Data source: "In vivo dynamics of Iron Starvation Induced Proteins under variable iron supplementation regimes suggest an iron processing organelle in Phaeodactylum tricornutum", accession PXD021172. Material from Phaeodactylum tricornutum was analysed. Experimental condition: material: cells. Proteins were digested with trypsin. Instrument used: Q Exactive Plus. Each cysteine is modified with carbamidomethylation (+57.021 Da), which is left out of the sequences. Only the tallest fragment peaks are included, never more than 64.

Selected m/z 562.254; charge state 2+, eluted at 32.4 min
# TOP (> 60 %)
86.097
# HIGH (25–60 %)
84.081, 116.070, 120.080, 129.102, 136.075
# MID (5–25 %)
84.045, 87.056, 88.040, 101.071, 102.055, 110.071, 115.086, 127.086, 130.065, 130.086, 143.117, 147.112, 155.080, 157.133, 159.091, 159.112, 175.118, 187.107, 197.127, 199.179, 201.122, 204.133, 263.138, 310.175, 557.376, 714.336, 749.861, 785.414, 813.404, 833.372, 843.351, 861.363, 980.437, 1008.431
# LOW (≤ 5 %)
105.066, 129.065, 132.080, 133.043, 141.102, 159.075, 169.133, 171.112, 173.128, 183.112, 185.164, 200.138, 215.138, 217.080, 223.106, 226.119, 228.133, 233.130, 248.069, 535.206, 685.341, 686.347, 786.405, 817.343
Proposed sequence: SCMRPGATFP
Certainty: probable, 90%
Alternative assignments: none in contention
Modified residues: only the fixed ones
Theoretical neutral mass: 1122.4950 Da
Cleavages seen: 4 of 9
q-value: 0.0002
From protein: NAD(P)-binding domain-containing protein (PTTT1_LOCUS31397, A0A8J9SAC1)
Residues: 336-345
Organism: Phaeodactylum tricornutum
Fragment ions:
116.07  y1
263.14  y2
248.07  b2
535.21  b4
861.36  b8
1008.43  b9
843.35  b8-H2O
833.37  a8
980.44  a9
120.08  imm F
133.04  imm C(cam)